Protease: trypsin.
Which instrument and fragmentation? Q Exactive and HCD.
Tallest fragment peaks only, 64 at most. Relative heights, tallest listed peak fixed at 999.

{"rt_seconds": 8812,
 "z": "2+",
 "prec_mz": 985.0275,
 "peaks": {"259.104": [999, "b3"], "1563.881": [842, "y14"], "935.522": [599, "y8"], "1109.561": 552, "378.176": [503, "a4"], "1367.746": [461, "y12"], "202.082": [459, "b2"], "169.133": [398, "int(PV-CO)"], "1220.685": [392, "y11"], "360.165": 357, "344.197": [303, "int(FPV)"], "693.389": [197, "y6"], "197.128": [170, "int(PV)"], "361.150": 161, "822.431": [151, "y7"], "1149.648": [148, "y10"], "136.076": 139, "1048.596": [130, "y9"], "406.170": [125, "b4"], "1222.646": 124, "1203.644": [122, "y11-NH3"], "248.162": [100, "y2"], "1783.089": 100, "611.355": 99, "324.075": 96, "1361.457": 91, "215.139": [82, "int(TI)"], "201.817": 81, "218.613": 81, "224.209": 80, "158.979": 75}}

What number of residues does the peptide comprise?
Residue count: 18.

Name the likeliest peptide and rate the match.
SNGFPVFATIIEANFITK
Certainty: almost certain
Runners-up: n/a

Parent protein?
DNA replication licensing factor MCM2 (NEMVEDRAFT_v1g191344, A7SMI2), residues 353 to 370.

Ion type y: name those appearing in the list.
y2, y6, y7, y8, y9, y10, y11, y12 and y14.

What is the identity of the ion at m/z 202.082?
The peak at m/z 202.082 is assigned to b2, which represents the first 2 residues (SN), charge 1+.